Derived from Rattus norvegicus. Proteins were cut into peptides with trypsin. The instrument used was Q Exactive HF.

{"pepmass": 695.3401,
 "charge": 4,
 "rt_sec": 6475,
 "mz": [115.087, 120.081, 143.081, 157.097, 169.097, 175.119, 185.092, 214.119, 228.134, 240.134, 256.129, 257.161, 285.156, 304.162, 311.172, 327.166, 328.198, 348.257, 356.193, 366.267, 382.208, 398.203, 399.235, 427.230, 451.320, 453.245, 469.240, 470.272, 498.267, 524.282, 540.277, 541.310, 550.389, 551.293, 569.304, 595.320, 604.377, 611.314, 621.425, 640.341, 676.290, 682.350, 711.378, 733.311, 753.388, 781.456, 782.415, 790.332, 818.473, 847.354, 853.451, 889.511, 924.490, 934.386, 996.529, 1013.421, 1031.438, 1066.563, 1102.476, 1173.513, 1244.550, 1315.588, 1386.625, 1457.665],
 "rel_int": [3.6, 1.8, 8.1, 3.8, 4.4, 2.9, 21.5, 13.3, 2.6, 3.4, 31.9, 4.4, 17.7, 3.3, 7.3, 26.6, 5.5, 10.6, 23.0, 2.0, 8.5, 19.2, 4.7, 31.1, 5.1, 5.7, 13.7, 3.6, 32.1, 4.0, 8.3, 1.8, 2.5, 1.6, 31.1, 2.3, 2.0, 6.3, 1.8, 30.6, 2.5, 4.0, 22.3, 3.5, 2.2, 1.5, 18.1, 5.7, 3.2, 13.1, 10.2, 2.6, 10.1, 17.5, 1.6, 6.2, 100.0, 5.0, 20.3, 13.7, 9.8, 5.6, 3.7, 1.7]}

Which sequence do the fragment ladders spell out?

With m/z 695.3401 and charge 4+, the precursor has a neutral mass of 2777.331 Da.

y series, read from the C-terminus, beginning at water plus a proton (19.018):
y1 175.119: +156.101 = R
y2 304.162: +129.043 = E
y? 676.290: +372.128 = a gap of unknown composition
y? 733.311: +57.021 = G
y? 790.332: +57.021 = G
y? 847.354: +57.022 = G
y? 934.386: +87.032 = S
y? 1031.438: +97.052 = P
y? 1102.476: +71.038 = A
y? 1173.513: +71.037 = A
y? 1244.550: +71.037 = A
y? 1315.588: +71.038 = A
y? 1386.625: +71.037 = A
y? 1457.665: +71.040 = A
Subtracting the last y ion from MH+: 1320.67 = a gap of unknown composition

Stepping through the b ions from the N-terminus, beginning from a proton (1.007):
b2 185.092: +184.085 = perhaps P + S (order unknown)
b3 256.129: +71.037 = A
b4 327.166: +71.037 = A
b5 398.203: +71.037 = A
b6 469.240: +71.037 = A
b7 540.277: +71.037 = A
b8 611.314: +71.037 = A
b9 682.350: +71.036 = A
b10 753.388: +71.038 = A

Across the two ladders, b 753.388 to the complement of y 1457.665: 568.29 = a gap of unknown composition

The steps fix [184.085 Da]AAAAAAAA[568.29 Da]AAAAAAPSGGG[372.128 Da]ER, where a mass stands for residues that they leave open.

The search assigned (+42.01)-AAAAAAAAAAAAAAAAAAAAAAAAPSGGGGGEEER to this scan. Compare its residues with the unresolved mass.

The gap of 184.085 is (+42.01)-AA, calculated 184.085.
The gap of 568.29 is AAAAAAAA, calculated 568.297.
The gap of 372.128 is GGEE, calculated 372.128.
Peptide mass: 2777.333 Da (calculated).

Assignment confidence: almost certain, 99%
Interpreted peaks:
mz,ion
1031.44,y11
256.13,b3
327.17,b4
185.09,b2
1102.48,y12
398.20,b5
285.16,AAAA internal
934.39,y10
469.24,b6
1173.51,y13
214.12,AAA internal
847.35,y9
1244.55,y14
540.28,b7
143.08,AA internal
311.17,AAAP internal
611.31,b8
1013.42,y11-H2O
790.33,y8
1315.59,y15
169.10,AP internal
682.35,b9
157.10,a2
1386.63,y16
115.09,AA-CO internal
733.31,y7
240.13,AAP internal
304.16,y2
175.12,y1
228.13,a3
676.29,y6
753.39,b10
1457.67,y17